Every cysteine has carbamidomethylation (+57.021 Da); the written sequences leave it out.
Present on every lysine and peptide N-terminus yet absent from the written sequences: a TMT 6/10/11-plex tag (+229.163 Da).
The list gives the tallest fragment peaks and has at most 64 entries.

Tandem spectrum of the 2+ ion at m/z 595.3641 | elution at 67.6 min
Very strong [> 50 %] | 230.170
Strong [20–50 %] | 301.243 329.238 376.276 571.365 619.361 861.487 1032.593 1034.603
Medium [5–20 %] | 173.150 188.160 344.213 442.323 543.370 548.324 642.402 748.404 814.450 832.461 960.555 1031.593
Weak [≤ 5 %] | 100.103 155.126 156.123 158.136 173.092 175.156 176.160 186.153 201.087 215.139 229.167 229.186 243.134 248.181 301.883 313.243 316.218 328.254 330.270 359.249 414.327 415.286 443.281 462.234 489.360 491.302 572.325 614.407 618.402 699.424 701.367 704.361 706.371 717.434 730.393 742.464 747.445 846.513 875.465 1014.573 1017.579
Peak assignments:
376.276,y(1) +K
491.302,y(2) +D
548.324,y(3) +G
619.361,y(4) +A
748.404,y(5) +E
861.487,y(6) +L
329.238,b(1) +V
442.323,b(2) +L
571.365,b(3) +E
642.402,b(4) +A
699.424,b(5) +G
814.450,b(6) +D
359.249,y(1)-NH3
730.393,y(5)-H2O
301.243,a(1)
414.327,a(2)
543.370,a(3)
614.407,a(4)
173.092,internal EA-CO
201.087,internal EA
215.139,internal LE-CO
243.134,internal LE
230.170,cleaved tag
Leading candidate: VLEAGDK - 99%
Calculated monoisotopic mass: 1188.7120 Da
Mass error: +1.4 ppm
Share of listed intensity explained: 72%
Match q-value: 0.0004
Precursor neutral mass: 1188.714 Da

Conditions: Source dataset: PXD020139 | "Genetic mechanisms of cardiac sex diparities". Sample from Mus musculus. Experimental condition: material: heart; mixed conditions: sexes and strains or genotypes in one TMT set; fraction: 3. Peptides were produced with trypsin as the protease. Setup: Q Exactive HF, HCD.